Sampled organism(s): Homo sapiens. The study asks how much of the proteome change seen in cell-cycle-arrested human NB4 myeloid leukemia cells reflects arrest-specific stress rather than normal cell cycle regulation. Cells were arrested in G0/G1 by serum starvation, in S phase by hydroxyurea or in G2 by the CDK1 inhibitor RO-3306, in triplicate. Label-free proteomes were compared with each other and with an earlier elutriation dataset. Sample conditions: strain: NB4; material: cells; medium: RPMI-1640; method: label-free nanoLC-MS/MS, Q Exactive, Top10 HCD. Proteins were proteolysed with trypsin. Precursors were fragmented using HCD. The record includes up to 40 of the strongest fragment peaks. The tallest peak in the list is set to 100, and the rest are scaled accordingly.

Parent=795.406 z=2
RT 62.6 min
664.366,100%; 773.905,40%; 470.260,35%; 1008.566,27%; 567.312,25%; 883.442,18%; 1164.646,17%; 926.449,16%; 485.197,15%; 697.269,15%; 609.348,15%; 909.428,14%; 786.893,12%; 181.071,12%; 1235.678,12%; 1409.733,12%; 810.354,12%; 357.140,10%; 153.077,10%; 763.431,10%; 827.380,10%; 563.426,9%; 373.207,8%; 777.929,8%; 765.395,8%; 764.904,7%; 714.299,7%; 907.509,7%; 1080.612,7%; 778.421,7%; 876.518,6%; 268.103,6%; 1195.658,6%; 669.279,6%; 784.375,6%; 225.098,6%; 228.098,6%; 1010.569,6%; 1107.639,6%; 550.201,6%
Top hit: [Carbamyl]-HSQNGFIVPPPPEK - very strong, 99%
Mods: carbamylation on the N-terminus; Monoisotopic mass: 1588.7998 Da; Backbone bonds with an ion: 9 of 13; Source protein: Sorting nexin-1 (SNX1, Q13596); Species: Homo sapiens; Observed mass: 1588.797 Da; Residues the ladder does not order: Q3-N4, G5-F6, P12-K14
Identified fragments:
- a1, 153.077
- b1, 181.071
- b2, 268.103
- y3, 373.207
- y4, 470.260
- b5-NH3, 550.201
- y5, 567.312
- y6, 664.366
- b6-NH3, 697.269
- b6, 714.299
- y7, 763.431
- p-NH3++, 786.893
- b7-NH3, 810.354
- b7, 827.380
- y8, 876.518
- b8-NH3, 909.428
- b8, 926.449
- y10, 1080.612
- y13, 1409.733